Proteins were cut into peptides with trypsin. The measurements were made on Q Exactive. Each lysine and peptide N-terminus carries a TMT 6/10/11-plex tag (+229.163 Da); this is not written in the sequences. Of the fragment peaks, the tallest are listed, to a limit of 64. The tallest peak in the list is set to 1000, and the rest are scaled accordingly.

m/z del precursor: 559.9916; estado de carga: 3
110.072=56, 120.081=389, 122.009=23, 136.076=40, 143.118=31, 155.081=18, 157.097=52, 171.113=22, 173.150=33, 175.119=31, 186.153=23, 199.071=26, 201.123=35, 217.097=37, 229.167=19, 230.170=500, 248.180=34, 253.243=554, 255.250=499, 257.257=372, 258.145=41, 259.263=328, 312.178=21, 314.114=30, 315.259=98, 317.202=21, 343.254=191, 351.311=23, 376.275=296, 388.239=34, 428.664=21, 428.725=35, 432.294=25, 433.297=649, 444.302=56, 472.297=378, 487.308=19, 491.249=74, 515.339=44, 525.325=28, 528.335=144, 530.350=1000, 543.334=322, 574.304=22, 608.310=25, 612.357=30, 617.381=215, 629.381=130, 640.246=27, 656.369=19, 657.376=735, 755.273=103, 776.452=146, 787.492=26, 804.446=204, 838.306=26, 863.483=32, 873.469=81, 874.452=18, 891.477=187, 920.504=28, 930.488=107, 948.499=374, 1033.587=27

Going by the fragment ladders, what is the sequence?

Precursor (3+) at m/z 559.9916: neutral mass 1676.953 Da.

Series: y; read from: C-terminus; start: water plus a proton (19.018):
y1 376.275: +357.257 = K(+229.16)
y2 433.297: +57.022 = G
y3 530.350: +97.053 = P
y4 617.381: +87.031 = S
y6 787.492: +170.111 = a mass that would fit A + V, or G + L/I
MH+ minus the last y ion: 890.47 = a gap, not read here

b series read N-terminus first; origin at a proton (1.007):
b1 343.254: +342.247 = L/I with the terminal +229.16
b2 472.297: +129.043 = E
b3 543.334: +71.037 = A
b4 657.376: +114.042 = N
b5 804.446: +147.070 = F
b6 891.477: +87.031 = S
b7 948.499: +57.022 = G

The complement of y 617.381 lies 113.09 from b 948.499: L/I

With a calculated mass of 1676.950 Da, IEANFSGLSPGK is the matched peptide. Note that the steps do not separate L from I.

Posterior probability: 99%
Explained peaks: y3 = 530.350 | b4 = 657.376 | y2 = 433.297 | whole tag = 230.170 | immonium F = 120.081 | b2 = 472.297 | b7 = 948.499 | b3 = 543.334 | y1 = 376.275 | y4 = 617.381 | b5 = 804.446 | b1 = 343.254 | b6 = 891.477 | a5 = 776.452 | a4 = 629.381 | b7-H2O = 930.488 | a1 = 315.259 | b6-H2O = 873.469 | a2 = 444.302 | a3 = 515.339 | int(SGL) = 258.145 | int(LS) = 201.123 | a6 = 863.483 | int(GL-CO) = 143.118 | a7 = 920.504 | b3-H2O = 525.325 | y6 = 787.492 | int(GL) = 171.113 | b6-NH3 = 874.452 | int(PG) = 155.081